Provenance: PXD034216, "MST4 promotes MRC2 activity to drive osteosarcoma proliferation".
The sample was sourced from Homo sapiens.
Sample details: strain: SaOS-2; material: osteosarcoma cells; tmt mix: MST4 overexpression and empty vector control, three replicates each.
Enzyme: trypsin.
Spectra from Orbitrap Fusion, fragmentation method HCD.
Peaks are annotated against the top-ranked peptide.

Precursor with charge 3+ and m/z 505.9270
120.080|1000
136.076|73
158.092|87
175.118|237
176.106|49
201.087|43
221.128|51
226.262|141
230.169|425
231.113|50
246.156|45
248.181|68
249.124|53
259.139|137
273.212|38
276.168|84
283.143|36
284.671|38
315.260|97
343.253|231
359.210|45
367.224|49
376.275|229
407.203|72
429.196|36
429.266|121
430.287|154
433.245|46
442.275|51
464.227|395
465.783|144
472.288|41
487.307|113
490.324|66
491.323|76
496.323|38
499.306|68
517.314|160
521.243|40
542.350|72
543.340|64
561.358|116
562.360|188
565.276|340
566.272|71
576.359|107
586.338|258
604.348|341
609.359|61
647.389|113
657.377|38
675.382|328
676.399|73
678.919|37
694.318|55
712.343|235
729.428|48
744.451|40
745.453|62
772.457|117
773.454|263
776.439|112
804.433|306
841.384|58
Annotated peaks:
- 175.118: y1
- 276.168: y2
- 407.203: y3
- 464.227: y4
- 565.276: y5
- 283.143: y5 2+
- 712.343: y6
- 841.384: y7
- 343.253: b1
- 430.287: b2
- 517.314: b3
- 604.348: b4
- 675.382: b5
- 804.433: b6
- 158.092: y1-NH3
- 259.139: y2-NH3
- 499.306: b3-H2O
- 586.338: b4-H2O
- 657.377: b5-H2O
- 315.260: a1
- 647.389: a5
- 201.087: AE internal
- 221.128: FT-CO internal
- 231.113: FT-H2O internal
- 249.124: FT internal
- 120.080: imm(F)
- 230.169: whole tag
Best hit: (+229.16)-LSSSAEFTGMTR [very high]
Modifications: a TMT 6/10/11-plex tag on the N-terminus; Elemental formula: C61[13C]4H107N16[15N]O22S; Theoretical neutral mass: 1514.7602 Da; Mass error: -0.7 ppm; Backbone bonds with an ion: 11 of 11; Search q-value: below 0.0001; Precursor neutral mass: 1514.759 Da